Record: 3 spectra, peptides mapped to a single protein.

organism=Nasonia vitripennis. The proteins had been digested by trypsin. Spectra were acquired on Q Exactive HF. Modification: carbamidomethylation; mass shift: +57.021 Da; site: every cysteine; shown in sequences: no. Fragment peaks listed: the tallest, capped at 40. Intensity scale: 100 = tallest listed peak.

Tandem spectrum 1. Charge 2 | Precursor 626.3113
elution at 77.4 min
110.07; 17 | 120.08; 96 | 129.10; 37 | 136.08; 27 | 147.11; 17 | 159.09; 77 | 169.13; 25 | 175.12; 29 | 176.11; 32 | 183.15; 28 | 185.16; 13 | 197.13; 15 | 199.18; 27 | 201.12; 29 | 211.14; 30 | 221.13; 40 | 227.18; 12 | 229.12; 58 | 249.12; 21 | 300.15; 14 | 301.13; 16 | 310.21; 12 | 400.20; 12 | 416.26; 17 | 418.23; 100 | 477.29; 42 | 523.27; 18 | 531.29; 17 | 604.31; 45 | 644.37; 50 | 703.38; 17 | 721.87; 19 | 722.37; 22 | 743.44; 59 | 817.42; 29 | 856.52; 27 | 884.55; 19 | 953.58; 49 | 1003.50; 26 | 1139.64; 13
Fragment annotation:
| m/z | ion |
|---|---|
| 120.08 | Imm-F |
| 129.10 | y1-18 |
| 147.11 | y1 |
| 159.09 | Imm-W |
| 221.13 | a2 |
| 249.12 | b2 |
| 400.20 | y7-18^2+ |
| 418.23 | y4 |
| 604.31 | y5 |
| 703.38 | y6 |
| 817.42 | y7 |
| 1003.50 | y8 |
Best hit: FTWNVWPSSK
Confidence: secure
Probable second peptide in the scan: IDAPLVLDQLR (2+), giving y1 175.12, b2 229.12, b3 300.15, y3 416.26, y4 531.29, y5 644.37, y6 743.44, y7 856.52, y8 953.58, y10 1139.64

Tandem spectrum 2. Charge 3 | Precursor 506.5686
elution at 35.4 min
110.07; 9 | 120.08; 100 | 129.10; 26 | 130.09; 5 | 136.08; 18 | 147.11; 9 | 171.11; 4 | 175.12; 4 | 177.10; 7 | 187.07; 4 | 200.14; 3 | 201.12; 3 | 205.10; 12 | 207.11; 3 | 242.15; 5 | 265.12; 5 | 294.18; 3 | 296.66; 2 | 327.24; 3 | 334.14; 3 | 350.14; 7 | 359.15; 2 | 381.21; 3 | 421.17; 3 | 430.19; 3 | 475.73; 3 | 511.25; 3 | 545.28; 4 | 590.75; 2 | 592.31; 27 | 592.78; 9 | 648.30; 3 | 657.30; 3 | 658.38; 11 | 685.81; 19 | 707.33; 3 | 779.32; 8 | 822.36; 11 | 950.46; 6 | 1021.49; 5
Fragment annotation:
| m/z | ion |
|---|---|
| 120.08 | Imm-F |
| 129.10 | y1-18 |
| 130.09 | y1-17 |
| 136.08 | Imm-Y |
| 147.11 | y1 |
| 177.10 | a2 |
| 187.07 | internal GE |
| 200.14 | internal AK |
| 205.10 | b2 |
| 294.18 | y2 |
| 296.66 | y5^2+ |
| 334.14 | b3 |
| 350.14 | internal GEY |
| 359.15 | internal KDD |
| 381.21 | y3 |
| 421.17 | internal GEYA |
| 430.19 | internal AKDD |
| 475.73 | y8^2+ |
| 511.25 | y9^2+ |
| 592.31 | y5 |
| 592.78 | y10^2+ |
| 648.30 | y11-18^2+ |
| 657.30 | y11^2+ |
| 685.81 | y12^2+ |
| 707.33 | y6 |
| 822.36 | y7 |
| 950.46 | y8 |
| 1021.49 | y9 |
Best hit: FGEYAKDDPNSFK
Confidence: secure

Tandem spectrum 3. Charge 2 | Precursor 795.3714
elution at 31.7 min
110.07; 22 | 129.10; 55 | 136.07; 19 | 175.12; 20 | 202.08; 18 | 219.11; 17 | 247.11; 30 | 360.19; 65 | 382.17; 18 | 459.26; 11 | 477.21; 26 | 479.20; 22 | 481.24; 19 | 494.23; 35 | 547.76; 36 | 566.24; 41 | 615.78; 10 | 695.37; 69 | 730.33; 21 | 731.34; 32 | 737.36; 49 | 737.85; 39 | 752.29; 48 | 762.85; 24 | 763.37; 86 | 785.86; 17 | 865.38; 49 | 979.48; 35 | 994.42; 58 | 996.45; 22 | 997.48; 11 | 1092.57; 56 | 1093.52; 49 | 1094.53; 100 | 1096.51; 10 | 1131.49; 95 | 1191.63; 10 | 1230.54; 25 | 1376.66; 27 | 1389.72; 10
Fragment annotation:
| m/z | ion |
|---|---|
| 110.07 | Imm-H |
| 175.12 | y1 |
| 219.11 | a2 |
| 247.11 | b2 |
| 360.19 | b3 |
| 459.26 | b4 |
| 479.20 | y4 |
| 566.24 | y10^2+ |
| 615.78 | y11^2+ |
| 752.29 | y7 |
| 763.37 | precursor-64^2+ |
| 865.38 | y8 |
| 994.42 | y9 |
| 1093.52 | b10-18 |
| 1131.49 | y10 |
| 1230.54 | y11 |
Best hit: M(ox)VLVHELGSEGCSR
Confidence: secure

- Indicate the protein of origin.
  Protein transport protein SEC23 (100114786, A0A7M7GDQ9).

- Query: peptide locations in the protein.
  FTWNVWPSSK (19-28), MVLVHELGSEGCSR (172-185), FGEYAKDDPNSFK (558-570).

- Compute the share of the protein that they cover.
  covered=37; length=773 residues; coverage=5%